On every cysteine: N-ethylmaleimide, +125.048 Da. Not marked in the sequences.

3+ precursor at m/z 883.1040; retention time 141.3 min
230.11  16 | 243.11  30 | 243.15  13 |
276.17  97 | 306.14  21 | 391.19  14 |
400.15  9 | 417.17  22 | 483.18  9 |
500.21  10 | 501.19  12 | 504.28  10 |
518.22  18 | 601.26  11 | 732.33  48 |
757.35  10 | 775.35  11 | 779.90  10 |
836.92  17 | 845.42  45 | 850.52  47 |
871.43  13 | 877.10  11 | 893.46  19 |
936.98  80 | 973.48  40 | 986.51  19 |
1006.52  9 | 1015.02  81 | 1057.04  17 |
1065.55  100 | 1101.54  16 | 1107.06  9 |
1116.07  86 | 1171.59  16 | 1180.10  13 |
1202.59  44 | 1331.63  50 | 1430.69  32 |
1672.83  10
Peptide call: SSNQTTGVSINKVETQQLCLDTR
Confidence: 0.99
Competing matches: none
Elemental formula: C108H183N33O42S; Monoisotopic mass: 2646.2919 Da; Explained intensity: 92%; Bond coverage: 19 of 22; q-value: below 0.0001; Protein: Eukaryotic translation initiation factor 3 subunit A (eIF3a, Q9VN25); Position in protein: 215-237; Order not shown by the fragments: S1-N3, T22-R23
Peak identities:
230.11  16 "QT internal" | 243.11  30 "NQ internal" | 243.15  13 "NK internal" |
276.17  97 "y(2)" | 306.14  21 "?" | 391.19  14 "y(3)" |
400.15  9 "b(4)-NH3" | 417.17  22 "b(4)" | 483.18  9 "?" |
500.21  10 "b(5)-H2O" | 501.19  12 "b(5)-NH3" | 504.28  10 "y(4)" |
518.22  18 "b(5)" | 601.26  11 "b(6)-H2O" | 732.33  48 "y(5)" |
757.35  10 "b(8)-H2O" | 775.35  11 "b(8)" | 779.90  10 "y(12)++" |
836.92  17 "y(13)++" | 845.42  45 "y(6)" | 850.52  47 "?" |
871.43  13 "?" | 877.10  11 "precursor-H2O+++" | 893.46  19 "y(14)++" |
936.98  80 "y(15)++" | 973.48  40 "y(7)" | 986.51  19 "y(16)++" |
1006.52  9 "y(17)-NH3++" | 1015.02  81 "y(17)++" | 1057.04  17 "y(18)-NH3++" |
1065.55  100 "y(18)++" | 1101.54  16 "y(8)" | 1107.06  9 "y(19)-H2O++" |
1116.07  86 "y(19)++" | 1171.59  16 "y(20)-NH3++" | 1180.10  13 "y(20)++" |
1202.59  44 "y(9)" | 1331.63  50 "y(10)" | 1430.69  32 "y(11)" |
1672.83  10 "y(13)"

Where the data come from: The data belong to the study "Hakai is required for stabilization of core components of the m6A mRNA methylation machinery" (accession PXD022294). In terms of species, the sample is from Drosophila melanogaster. enzyme=trypsin. The peptide ions were fragmented by HCD; the mass spectrometer was Q Exactive Plus.